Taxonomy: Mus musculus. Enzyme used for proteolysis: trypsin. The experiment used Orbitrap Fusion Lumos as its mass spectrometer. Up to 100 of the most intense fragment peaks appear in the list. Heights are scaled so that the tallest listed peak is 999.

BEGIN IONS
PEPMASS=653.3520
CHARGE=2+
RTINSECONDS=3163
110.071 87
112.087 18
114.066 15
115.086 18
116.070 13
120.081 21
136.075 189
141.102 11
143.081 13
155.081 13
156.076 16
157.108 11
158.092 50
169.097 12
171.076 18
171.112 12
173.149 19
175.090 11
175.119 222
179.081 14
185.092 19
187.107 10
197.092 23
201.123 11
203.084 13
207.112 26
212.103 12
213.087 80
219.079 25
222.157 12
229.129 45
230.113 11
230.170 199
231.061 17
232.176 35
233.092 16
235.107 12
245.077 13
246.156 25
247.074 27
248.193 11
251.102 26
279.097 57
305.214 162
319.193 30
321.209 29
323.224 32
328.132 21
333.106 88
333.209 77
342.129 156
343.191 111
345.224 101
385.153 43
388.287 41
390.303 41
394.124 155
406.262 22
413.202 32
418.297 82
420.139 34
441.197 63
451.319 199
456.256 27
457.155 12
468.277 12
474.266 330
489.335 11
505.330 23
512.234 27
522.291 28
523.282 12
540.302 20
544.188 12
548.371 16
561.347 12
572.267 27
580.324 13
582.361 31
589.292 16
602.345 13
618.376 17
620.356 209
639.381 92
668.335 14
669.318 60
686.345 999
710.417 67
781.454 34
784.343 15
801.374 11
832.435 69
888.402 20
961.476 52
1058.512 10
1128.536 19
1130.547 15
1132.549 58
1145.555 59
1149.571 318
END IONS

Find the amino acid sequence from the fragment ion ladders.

In neutral form, the 2+ precursor at m/z 653.3520 has a mass of 1304.689 Da.

y ions in order from the C-terminus, measured from water plus a proton (19.018):
y1 175.119: +156.101 = R
y2 246.156: +71.037 = A
y3 345.224: +99.068 = V
y4 474.266: +129.042 = E
y5 589.292: +115.026 = D
y6 686.345: +97.053 = P
y7 801.374: +115.029 = D
y8 888.402: +87.028 = S
Gap between the last y ion and the whole peptide (MH+): 417.29 = L/I with the terminal +304.21

The b series is read from the N-terminus and starts from a proton (1.007):
b1 418.297: +417.290 = L/I with the terminal +304.21
b2 505.330: +87.033 = S
b3 620.356: +115.026 = D
b5 832.435: +212.079 = a mass that would fit D + P
b6 961.476: +129.041 = E
Remainder from the last b ion to MH+ minus water: 326.21 = a gap (residues unknown)

matched_peptide = (+304.21)-LSDPDEVAR; calculated_mass = 1304.690 Da. These steps cannot tell L from I.

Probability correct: 0.99
What each peak is: 112.087 -> imm. R-NH3; 157.108 -> y_1-H2O; 158.092 -> y_1-NH3; 171.112 -> VA internal; 175.119 -> y_1; 185.092 -> DP-CO internal; 213.087 -> DP internal; 229.129 -> y_2-NH3; 245.077 -> DE internal; 246.156 -> y_2; 305.214 -> intact tag; 342.129 -> PDE internal; 345.224 -> y_3; 390.303 -> a_1; 418.297 -> b_1; 441.197 -> PDEV internal; 456.256 -> y_4-H2O; 457.155 -> DPDE internal; 474.266 -> y_4; 505.330 -> b_2; 512.234 -> PDEVA internal; 572.267 -> y_5-NH3; 589.292 -> y_5; 602.345 -> b_3-H2O; 620.356 -> b_3; 668.335 -> y_6-H2O; 669.318 -> y_6-NH3; 686.345 -> y_6; 784.343 -> y_7-NH3; 801.374 -> y_7; 832.435 -> b_5; 888.402 -> y_8; 961.476 -> b_6